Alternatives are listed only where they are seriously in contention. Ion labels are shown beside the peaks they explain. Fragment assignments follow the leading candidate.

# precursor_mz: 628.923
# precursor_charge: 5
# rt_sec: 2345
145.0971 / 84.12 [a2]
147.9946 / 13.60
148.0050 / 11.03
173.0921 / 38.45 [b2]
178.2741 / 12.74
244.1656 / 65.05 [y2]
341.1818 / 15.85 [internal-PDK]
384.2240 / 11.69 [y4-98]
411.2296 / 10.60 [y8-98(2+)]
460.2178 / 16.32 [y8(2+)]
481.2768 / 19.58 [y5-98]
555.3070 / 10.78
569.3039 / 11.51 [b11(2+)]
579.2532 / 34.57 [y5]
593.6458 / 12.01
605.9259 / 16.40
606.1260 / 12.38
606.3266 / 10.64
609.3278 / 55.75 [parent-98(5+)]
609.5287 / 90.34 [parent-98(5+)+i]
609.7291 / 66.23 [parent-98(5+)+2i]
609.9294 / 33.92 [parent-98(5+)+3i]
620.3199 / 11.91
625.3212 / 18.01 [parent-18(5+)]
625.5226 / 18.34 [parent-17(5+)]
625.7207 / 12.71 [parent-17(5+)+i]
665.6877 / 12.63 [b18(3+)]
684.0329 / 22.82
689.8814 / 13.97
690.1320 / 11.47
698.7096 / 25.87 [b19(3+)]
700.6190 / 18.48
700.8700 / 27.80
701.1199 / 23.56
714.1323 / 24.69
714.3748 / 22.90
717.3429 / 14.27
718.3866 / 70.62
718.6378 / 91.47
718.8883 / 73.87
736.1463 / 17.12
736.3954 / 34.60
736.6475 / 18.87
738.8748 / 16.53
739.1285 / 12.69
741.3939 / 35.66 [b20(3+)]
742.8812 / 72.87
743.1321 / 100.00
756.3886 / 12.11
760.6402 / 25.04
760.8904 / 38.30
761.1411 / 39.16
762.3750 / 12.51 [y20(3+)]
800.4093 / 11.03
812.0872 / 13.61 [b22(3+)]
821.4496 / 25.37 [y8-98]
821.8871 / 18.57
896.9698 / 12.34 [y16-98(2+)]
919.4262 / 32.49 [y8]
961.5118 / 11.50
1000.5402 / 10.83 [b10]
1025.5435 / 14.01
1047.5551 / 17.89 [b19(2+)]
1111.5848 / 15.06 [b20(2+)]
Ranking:
1. TADSLRVLSGHLMQTRDLVQPDKPAS[Phospho]PK 90%
Share of listed intensity explained: 46%
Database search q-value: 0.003
Organism: Homo sapiens
Observed mass: 3139.579 Da
Residues the ladder does not order: T1-A2, D3-L8, S9-G10, L12-L18, P21-D22, P24-S26, P27-K28

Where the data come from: Organisms in this study: Homo sapiens and Mus musculus. Digestion: trypsin. Setup: Orbitrap Fusion Lumos, HCD.